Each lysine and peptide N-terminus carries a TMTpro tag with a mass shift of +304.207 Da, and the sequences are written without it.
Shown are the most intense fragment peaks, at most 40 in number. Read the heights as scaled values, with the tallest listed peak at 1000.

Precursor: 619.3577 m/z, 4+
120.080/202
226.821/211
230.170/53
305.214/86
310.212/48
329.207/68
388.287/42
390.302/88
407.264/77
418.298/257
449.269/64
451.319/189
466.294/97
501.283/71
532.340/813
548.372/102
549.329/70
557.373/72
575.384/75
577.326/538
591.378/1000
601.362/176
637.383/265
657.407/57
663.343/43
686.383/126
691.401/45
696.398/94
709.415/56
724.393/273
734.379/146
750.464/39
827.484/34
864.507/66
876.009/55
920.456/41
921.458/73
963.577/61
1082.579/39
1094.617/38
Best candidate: SGQFPPIVIHMVNIGEK
Confidence: very high
PTMs: only the fixed ones | Intensity explained: 38% | Bond coverage: 10 of 16 | Protein: General secretion pathway protein F (Bd1595, Q6MMN1) | Organism: Bdellovibrio bacteriovorus | Residues the ladder does not order: S1-G2, P6-H10, G15-E16
Peak identities: 120.080 immonium F, 305.214 intact tag, 310.212 internal-PIV, 407.264 internal-PPIV, 449.269 b2, 451.319 y1, 549.329 a3, 577.326 b3, 637.383 y3, 657.407 internal-PPIVIH, 696.398 a4, 724.393 b4, 750.464 y4, 827.484 y12^2, 864.507 y5, 876.009 y13^2, 963.577 y6, 1094.617 y7

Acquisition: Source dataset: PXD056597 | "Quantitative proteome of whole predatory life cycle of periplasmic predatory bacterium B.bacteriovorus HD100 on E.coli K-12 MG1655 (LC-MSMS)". Sample: Bdellovibrio bacteriovorus HD100. Proteins were digested with trypsin. The mass spectrometer used for acquisition was Orbitrap Fusion Lumos.